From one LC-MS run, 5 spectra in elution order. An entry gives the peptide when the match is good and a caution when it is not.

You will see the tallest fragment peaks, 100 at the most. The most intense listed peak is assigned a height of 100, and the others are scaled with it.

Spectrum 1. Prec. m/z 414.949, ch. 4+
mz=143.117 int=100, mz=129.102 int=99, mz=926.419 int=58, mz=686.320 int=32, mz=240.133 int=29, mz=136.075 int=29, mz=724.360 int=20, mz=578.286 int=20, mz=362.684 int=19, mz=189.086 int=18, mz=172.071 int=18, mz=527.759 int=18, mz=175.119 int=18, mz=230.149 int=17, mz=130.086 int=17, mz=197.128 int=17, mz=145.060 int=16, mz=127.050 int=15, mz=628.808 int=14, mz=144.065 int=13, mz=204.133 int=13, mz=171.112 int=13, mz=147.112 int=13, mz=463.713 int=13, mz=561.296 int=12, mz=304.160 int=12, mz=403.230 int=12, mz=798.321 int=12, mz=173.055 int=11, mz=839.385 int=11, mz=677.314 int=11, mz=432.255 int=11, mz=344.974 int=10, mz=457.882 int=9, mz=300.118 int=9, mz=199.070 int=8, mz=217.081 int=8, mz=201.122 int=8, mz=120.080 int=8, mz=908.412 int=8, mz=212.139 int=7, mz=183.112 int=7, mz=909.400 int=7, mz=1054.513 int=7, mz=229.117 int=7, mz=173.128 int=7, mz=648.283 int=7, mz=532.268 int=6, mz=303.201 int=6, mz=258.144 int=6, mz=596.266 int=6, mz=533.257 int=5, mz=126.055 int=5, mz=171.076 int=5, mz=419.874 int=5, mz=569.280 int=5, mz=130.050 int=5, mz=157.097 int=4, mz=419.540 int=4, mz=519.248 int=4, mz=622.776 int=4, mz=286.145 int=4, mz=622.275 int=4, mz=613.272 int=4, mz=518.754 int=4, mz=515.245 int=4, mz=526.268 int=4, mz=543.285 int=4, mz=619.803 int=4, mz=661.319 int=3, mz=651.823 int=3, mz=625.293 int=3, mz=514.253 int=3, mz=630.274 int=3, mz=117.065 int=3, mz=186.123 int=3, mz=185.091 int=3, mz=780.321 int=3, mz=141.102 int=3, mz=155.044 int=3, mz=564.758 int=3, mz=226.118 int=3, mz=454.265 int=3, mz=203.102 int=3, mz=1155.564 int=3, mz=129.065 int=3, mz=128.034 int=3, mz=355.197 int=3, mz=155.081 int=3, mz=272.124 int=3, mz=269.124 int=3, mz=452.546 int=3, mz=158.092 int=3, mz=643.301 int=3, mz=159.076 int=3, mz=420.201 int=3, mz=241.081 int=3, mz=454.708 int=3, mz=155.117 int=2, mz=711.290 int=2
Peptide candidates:
#1 N(+0.98)GIDTTKSDYEREK (95%)
Modified residues: deamidation on N1
Backbone bonds with an ion: 11 of 13
Organism: Phaeodactylum tricornutum
Order taken from the database: N1-G2, R12-E13
Identified fragments: 147.11 is y(1) | 432.26 is y(3) | 561.30 is y(4) | 724.36 is y(5) | 362.68 is y(5)^2 | 839.39 is y(6) | 420.20 is y(6)^2 | 926.42 is y(7) | 463.71 is y(7)^2 | 1054.51 is y(8) | 527.76 is y(8)^2 | 1155.56 is y(9) | 578.29 is y(9)^2 | 628.81 is y(10)^2 | 419.54 is y(10)^3 | 686.32 is y(11)^2 | 457.88 is y(11)^3 | 173.06 is b(2) | 129.10 is y(1)-18 | 130.09 is y(1)-17 | 543.29 is y(4)-18 | 908.41 is y(7)-18 | 909.40 is y(7)-17 | 454.71 is y(7)-18^2 | 518.75 is y(8)-18^2 | 519.25 is y(8)-17^2 | 569.28 is y(9)-18^2 | 619.80 is y(10)-18^2 | 677.31 is y(11)-18^2 | 155.04 is b(2)-18 | 145.06 is a(2) | 258.14 is a(3) | 136.08 is immonium Y | 419.87 is y(10)^3 M+1

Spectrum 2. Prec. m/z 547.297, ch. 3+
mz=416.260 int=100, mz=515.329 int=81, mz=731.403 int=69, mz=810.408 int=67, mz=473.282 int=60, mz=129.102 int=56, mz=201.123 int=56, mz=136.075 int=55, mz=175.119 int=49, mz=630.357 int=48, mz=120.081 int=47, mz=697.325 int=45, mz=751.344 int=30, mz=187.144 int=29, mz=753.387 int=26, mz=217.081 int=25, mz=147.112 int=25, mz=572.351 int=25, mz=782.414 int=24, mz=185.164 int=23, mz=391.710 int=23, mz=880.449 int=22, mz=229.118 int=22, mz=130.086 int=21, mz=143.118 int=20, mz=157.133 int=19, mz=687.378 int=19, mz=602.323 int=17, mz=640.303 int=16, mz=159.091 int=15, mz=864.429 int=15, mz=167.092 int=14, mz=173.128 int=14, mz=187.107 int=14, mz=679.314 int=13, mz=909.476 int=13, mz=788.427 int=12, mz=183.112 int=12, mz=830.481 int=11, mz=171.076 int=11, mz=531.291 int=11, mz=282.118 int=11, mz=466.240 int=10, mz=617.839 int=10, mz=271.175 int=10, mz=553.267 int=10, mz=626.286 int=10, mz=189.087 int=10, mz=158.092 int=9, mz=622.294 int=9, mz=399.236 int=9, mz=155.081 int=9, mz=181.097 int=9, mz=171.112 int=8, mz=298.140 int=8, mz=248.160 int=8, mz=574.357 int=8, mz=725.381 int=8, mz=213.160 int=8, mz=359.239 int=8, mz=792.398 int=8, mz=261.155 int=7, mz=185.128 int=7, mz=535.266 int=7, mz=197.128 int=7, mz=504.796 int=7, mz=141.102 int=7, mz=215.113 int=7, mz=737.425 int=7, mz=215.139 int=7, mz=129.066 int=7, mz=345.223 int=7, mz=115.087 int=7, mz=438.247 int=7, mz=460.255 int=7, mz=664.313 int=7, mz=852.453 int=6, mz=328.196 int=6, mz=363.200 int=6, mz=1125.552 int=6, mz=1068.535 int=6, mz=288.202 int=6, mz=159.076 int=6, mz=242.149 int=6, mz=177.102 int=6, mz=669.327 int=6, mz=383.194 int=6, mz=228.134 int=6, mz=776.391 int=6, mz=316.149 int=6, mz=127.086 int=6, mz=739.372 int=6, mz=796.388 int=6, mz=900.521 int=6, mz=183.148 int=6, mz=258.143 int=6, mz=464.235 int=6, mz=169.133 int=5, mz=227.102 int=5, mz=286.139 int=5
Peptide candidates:
#1 (+57.02)-AISHSSGLVTDVGALR (65%)
#2 AISH(+57.02)SSGLVTDVGALR (25%)
The peaks do not settle the modification site.
Organism: Phaeodactylum tricornutum
Identified fragments (top candidate): 175.12 is y(1) | 288.20 is y(2) | 359.24 is y(3) | 416.26 is y(4) | 515.33 is y(5) | 630.36 is y(6) | 731.40 is y(7) | 129.07 is b(1) | 242.15 is b(2) | 466.24 is b(4) | 553.27 is b(5) | 640.30 is b(6) | 697.33 is b(7) | 810.41 is b(8) | 909.48 is b(9) | 1125.55 is b(11) | 158.09 is y(1)-17 | 271.18 is y(2)-17 | 399.24 is y(4)-17 | 535.27 is b(5)-18 | 622.29 is b(6)-18 | 679.31 is b(7)-18 | 792.40 is b(8)-18 | 438.25 is a(4) | 669.33 is a(7) | 782.41 is a(8) | 228.13 is int(VGA) | 258.14 is int(SGL) | 298.14 is int(VTD-18) | 316.15 is int(VTD)

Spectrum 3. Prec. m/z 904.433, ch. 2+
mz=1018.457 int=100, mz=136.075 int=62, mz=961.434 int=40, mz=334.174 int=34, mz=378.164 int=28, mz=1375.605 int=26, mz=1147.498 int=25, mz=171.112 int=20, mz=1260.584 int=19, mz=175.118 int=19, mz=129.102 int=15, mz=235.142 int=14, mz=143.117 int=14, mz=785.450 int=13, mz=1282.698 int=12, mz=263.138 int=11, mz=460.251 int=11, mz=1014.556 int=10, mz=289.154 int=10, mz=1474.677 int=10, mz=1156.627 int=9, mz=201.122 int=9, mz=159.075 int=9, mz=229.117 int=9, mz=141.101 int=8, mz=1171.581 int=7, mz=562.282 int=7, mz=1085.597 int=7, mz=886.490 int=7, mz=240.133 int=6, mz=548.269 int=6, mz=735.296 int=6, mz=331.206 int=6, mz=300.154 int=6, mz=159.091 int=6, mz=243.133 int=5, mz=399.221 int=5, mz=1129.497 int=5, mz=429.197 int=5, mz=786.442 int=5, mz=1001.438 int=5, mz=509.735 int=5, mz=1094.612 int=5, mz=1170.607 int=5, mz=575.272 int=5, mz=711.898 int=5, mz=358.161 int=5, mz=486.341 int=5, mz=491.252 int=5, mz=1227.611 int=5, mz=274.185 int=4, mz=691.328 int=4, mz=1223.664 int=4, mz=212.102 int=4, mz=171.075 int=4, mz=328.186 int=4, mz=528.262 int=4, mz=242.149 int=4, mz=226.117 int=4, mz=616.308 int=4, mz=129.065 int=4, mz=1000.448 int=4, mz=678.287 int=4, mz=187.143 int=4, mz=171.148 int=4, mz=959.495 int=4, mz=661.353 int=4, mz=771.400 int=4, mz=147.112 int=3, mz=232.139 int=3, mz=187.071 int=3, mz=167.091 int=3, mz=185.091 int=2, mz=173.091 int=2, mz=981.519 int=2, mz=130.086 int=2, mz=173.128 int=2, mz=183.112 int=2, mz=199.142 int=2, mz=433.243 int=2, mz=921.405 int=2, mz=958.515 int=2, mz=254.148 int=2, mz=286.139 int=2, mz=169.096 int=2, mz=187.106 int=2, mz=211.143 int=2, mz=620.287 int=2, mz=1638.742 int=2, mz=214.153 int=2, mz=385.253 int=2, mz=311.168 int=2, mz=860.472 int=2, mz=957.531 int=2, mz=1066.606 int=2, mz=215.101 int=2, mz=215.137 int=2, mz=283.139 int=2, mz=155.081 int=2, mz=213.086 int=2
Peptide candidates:
#1 AVYVDLEPSVC(+57.02)DE(+57.02)VR (70%)
Identified fragments: 175.12 is y(1) | 274.19 is y(2) | 460.25 is y(3) | 575.27 is y(4) | 921.41 is y(7) | 1018.46 is y(8) | 509.74 is y(8)^2 | 1147.50 is y(9) | 1260.58 is y(10) | 1375.61 is y(11) | 1474.68 is y(12) | 171.11 is b(2) | 334.17 is b(3) | 433.24 is b(4) | 548.27 is b(5) | 661.35 is b(6) | 1000.45 is y(8)-18 | 1001.44 is y(8)-17 | 1129.50 is y(9)-18 | 143.12 is a(2) | 169.10 is int(SV-18) | 185.09 is int(PS) | 187.11 is int(SV) | 201.12 is int(DL-28) | 215.10 is int(VD) | 215.14 is int(LE-28) | 229.12 is int(DL) | 235.14 is int(VY-28) | 243.13 is int(LE) | 263.14 is int(VY) | 286.14 is int(E(+57.02)V) | 328.19 is int(VDL) | 358.16 is int(DLE) | 378.16 is int(YVD) | 136.08 is immonium Y

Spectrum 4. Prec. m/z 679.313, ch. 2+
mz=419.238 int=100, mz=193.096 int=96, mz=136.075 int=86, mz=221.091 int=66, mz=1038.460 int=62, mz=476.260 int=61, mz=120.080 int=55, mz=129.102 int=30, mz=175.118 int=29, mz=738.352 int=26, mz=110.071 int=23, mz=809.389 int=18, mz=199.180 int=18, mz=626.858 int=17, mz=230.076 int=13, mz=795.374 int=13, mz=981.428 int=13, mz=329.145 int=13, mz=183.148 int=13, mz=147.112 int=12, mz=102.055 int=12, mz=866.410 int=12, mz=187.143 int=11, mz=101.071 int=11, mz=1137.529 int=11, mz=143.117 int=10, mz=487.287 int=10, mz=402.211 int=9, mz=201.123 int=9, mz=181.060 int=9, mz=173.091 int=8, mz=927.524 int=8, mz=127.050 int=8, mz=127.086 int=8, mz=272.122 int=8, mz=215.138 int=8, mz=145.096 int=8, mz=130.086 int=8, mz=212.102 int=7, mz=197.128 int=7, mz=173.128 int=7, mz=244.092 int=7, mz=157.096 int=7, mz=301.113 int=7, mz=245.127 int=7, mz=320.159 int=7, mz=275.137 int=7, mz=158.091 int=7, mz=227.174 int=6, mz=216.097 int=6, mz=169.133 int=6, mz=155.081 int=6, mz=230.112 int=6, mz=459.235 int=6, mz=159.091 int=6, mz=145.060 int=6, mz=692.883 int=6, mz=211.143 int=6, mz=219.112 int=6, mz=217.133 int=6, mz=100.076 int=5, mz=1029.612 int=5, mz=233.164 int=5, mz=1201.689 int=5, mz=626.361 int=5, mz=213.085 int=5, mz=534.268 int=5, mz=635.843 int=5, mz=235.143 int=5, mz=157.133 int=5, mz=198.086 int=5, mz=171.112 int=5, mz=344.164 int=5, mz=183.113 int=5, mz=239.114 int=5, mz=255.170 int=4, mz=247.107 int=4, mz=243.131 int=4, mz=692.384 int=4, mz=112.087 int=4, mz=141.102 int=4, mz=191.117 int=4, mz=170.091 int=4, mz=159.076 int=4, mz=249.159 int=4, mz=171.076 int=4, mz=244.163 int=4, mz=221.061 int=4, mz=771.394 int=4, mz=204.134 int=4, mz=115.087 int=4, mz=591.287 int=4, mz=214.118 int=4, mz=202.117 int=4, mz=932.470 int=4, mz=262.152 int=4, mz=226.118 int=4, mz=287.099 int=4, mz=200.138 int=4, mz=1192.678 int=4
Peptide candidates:
#1 GYVGDAGFD(+57.02)PFR (55%)
#2 GYVGD(+57.02)AGFDPFR (15%)
The peaks do not settle the modification site.
Identified fragments (top candidate): 175.12 is y(1) | 419.24 is y(3) | 591.29 is y(4) | 738.35 is y(5) | 795.37 is y(6) | 866.41 is y(7) | 1038.46 is y(9) | 1137.53 is y(10) | 221.09 is b(2) | 320.16 is b(3) | 158.09 is y(1)-17 | 402.21 is y(3)-17 | 193.10 is a(2) | 129.10 is int(VG-28) | 157.10 is int(VG) | 217.13 is int(PF-28) | 244.09 is int(GDA) | 245.13 is int(PF) | 272.12 is int(VGD) | 301.11 is int(GDAG) | 112.09 is immonium R-17 | 120.08 is immonium F | 136.08 is immonium Y

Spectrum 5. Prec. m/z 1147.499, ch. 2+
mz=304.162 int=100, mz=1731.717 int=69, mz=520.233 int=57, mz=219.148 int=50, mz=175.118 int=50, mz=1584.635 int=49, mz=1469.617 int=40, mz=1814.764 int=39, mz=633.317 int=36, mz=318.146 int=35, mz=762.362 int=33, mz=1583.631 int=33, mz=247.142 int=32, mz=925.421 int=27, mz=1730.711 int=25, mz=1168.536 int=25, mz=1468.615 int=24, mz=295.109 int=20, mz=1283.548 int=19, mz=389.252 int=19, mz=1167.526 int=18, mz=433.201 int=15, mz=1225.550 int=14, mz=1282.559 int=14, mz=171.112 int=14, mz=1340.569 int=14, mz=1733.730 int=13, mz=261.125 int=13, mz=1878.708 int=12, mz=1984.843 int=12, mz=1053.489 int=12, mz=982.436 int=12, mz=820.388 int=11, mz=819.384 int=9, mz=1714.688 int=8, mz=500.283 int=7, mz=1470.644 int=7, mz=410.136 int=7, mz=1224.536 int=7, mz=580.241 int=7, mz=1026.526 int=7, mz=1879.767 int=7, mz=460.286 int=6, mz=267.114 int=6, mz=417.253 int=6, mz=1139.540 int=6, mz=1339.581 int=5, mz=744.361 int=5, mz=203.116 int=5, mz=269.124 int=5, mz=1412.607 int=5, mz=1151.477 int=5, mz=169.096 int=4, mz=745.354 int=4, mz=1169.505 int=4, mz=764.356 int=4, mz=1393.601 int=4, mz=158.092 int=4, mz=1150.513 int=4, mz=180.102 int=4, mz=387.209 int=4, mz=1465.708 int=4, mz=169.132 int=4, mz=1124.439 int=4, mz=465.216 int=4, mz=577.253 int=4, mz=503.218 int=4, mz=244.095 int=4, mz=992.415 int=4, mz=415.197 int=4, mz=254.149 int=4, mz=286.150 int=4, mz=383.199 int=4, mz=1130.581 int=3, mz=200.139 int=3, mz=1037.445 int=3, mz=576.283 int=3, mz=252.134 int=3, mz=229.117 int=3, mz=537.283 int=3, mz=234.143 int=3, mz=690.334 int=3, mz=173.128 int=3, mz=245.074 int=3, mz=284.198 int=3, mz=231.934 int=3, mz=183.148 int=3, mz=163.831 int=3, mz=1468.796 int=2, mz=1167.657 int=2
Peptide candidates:
#1 FVGLM(+15.99)FDE(+57.02)DNQYELSEER (50%)
#2 FVGLM(+15.99)FDED(+57.02)NQYELSEER (20%)
The peaks do not settle the modification site.
Identified fragments (top candidate): 175.12 is y(1) | 433.20 is y(3) | 520.23 is y(4) | 633.32 is y(5) | 762.36 is y(6) | 925.42 is y(7) | 1053.49 is y(8) | 1167.53 is y(9) | 1282.56 is y(10) | 1468.62 is y(11) | 1583.63 is y(12) | 1730.71 is y(13) | 247.14 is b(2) | 304.16 is b(3) | 417.25 is b(4) | 158.09 is y(1)-17 | 415.20 is y(3)-18 | 744.36 is y(6)-18 | 1150.51 is y(9)-17 | 286.15 is b(3)-18 | 500.28 is b(5)-64 | 219.15 is a(2) | 389.25 is a(4) | 171.11 is int(GL) | 261.13 is int(LM(+15.99)) | 267.11 is int(M(+15.99)F-28) | 295.11 is int(M(+15.99)F) | 318.15 is int(GLM(+15.99)) | 410.14 is int(M(+15.99)FD) | 465.22 is int(GLM(+15.99)F) | 1168.54 is y(9) M+1 | 1469.62 is y(11) M+1 | 1584.64 is y(12) M+1

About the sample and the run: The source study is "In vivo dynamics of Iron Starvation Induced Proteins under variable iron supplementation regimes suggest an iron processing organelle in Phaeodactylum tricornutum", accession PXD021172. The sample was prepared from Phaeodactylum tricornutum. Conditions of this sample: material: cells. Enzymatic digestion was performed using trypsin. Tandem mass spectra were obtained on Q Exactive Plus.